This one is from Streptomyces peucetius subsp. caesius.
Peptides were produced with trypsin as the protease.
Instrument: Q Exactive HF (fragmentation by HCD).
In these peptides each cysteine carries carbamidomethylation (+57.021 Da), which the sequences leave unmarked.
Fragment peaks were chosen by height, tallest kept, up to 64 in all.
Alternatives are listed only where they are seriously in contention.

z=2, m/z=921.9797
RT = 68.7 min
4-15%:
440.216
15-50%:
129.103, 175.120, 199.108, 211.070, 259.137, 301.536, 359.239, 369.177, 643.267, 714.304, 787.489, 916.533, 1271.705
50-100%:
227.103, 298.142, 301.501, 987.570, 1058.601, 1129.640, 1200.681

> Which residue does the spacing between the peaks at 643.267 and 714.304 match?
The observed gap, 71.037, agrees with the residue mass of alanine (A), 71.037.

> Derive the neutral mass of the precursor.
Computed: 1841.945 Da. Method: (m/z − 1.00728) × 2.

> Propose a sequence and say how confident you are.
(pyro)-QYAPEAAAAAEMAILLAR - firm

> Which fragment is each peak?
{"298.142": "APE internal", "227.103": "PE internal", "987.570": "y9", "1200.681": "y12", "1058.601": "y10", "1129.640": "y11", "369.177": "APEA internal", "643.267": "b6", "175.120": "y1", "199.108": "PE-CO internal", "787.489": "y7", "1271.705": "y13", "359.239": "y3", "916.533": "y8", "714.304": "b7", "440.216": "PEAAA internal"}

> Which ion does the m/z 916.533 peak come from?
What appears at m/z 916.533 is y8, namely the last 8 residues (EMAILLAR), charge 1+.

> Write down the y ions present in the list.
y1, y3, y7, y8, y9, y10, y11, y12 and y13.